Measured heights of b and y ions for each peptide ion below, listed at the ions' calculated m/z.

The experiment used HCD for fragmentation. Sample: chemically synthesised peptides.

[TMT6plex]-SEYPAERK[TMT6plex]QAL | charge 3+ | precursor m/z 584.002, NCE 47
132.102	9	y1
203.139	3	y2
317.202	29	b1
422.782	7	y5++
446.245	100	b2
487.303	2	y6++
531.775	3	b7++
571.348	7	y8++
609.308	67	b3
652.880	5	y9++
688.456	7	y4
706.361	5	b4
717.401	2	y10++
777.398	8	b5
906.441	5	b6
1062.542	4	b7
1141.689	5	y8

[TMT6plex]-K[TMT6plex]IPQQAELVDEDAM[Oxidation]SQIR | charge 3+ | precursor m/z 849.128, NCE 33
175.119	13	y1
288.203	3	y2
294.218	13	b1++
350.760	27	b2++
399.286	3	b3++
416.262	4	y3
463.315	26	b4++
503.294	6	y4
527.345	47	b5++
562.863	41	b6++
587.428	18	b1
627.385	100	b7++
650.329	3	y5
683.927	55	b8++
700.512	18	b2
721.366	10	y6
733.461	24	b9++
790.974	21	b10++
836.393	5	y7
855.496	6	b11++
913.009	12	b12++
925.624	4	b4
948.528	3	b13++
965.436	5	y8
1053.682	1	b5
1080.463	10	y9
1124.719	1	b6
1179.531	6	y10
1253.762	3	b7
1292.615	4	y11
1421.658	1	y12
1492.695	1	y13

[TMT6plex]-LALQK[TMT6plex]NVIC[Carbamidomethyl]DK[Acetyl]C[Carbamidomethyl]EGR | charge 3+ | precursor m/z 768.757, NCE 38
175.119	29	y1
232.140	74	y2
343.254	71	b1
361.183	11	y3
414.291	64	b2
506.850	14	b5++
521.214	10	y4
527.375	35	b3
563.871	65	b6++
613.405	41	b7++
655.434	22	b4
669.947	22	b8++
691.319	100	y5
749.963	4	b9++
806.346	9	y6
807.476	20	b10++
825.419	5	y11++
892.529	5	b11++
966.377	23	y7
1065.576	5	b14++
1079.461	17	y8
1178.529	5	y9
1292.572	6	y10

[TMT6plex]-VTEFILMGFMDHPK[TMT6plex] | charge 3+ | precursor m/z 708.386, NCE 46
237.168	2	y2++
305.697	2	y3++
329.239	14	b1
376.276	25	y1
430.286	9	b2
473.328	100	y2
559.329	63	b3
610.387	6	y3
706.397	85	b4
725.414	2	y4
819.481	49	b5
856.455	2	y5
932.565	19	b6
1063.606	3	b7
1120.627	3	b8

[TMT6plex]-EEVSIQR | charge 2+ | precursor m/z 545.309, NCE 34
175.119	100	y1
303.178	5	y2
359.213	16	b1
416.262	1	y3
488.255	19	b2
503.294	5	y4
587.324	11	b3
602.362	11	y5
674.356	21	b4
731.405	7	y6
787.440	15	b5
915.498	12	b6

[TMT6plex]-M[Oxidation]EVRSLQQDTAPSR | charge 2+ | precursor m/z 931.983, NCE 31
175.119	7	y1
359.204	7	y3
531.289	100	y5
679.363	29	y12++
1102.549	7	y10
1332.678	43	b9

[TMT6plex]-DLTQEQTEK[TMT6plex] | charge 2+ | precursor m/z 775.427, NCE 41
345.197	100	b1
376.276	39	y1
458.281	34	b2
505.318	17	y2
559.329	27	b3
606.366	24	y3
687.387	22	b4
734.425	16	y4
816.430	30	b5
863.467	15	y5
944.489	13	b6
991.526	7	y6
1045.536	5	b7
1092.573	5	y7
1174.579	4	b8
1205.657	5	y8

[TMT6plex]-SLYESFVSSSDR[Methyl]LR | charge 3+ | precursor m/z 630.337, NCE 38
175.119	72	y1
229.664	100	y3++
287.177	4	y4++
288.203	10	y2
317.202	26	b1
374.209	6	y6++
417.725	9	y7++
430.286	57	b2
458.320	16	y3
467.259	10	y8++
584.309	23	y10++
593.350	49	b3
722.392	67	b4
730.362	24	y12++
786.904	12	y13++
801.404	10	b12++
809.424	95	b5
834.443	13	y7
857.946	15	b13++
956.493	39	b6
1431.684	4	b11

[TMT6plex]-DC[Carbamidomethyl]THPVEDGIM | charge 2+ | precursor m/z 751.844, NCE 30
150.058	2	y1
263.142	1	y2
345.197	5	b1
420.697	11	b5++
470.231	36	b6++
505.228	3	b2
534.753	27	b7++
564.233	1	y5
592.266	40	b8++
606.275	17	b3
620.777	100	b9++
677.319	19	b10++
760.355	7	y7
840.387	1	b5
939.456	4	b6
1240.547	1	b9

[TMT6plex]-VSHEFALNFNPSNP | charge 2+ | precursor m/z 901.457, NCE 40
116.071	16	y1
230.114	11	y2
317.146	7	y3
329.239	33	b1
414.198	13	y4
416.271	33	b2
507.285	36	b7++
553.330	60	b3
564.306	53	b8++
637.840	18	b9++
682.372	100	b4
829.441	69	b5
900.478	69	b6
1013.562	27	b7
1127.605	31	b8
1274.673	4	b9
1388.716	7	b10

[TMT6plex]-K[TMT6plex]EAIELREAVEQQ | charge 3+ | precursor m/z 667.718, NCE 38
147.076	100	y1
275.135	10	y2
294.218	16	b1++
358.739	76	b2++
394.258	48	b3++
404.178	2	y3
450.800	30	b4++
515.321	62	b5++
571.863	22	b6++
587.428	7	b1
649.913	11	b7++
714.435	12	b8++
716.471	8	b2
749.953	30	b9++
799.488	24	b10++
864.009	65	b11++
900.592	3	b4
928.038	20	b12++
972.511	15	y8
1029.635	10	b5
1101.553	8	y9
1214.638	4	y10
1285.675	6	y11
1414.717	4	y12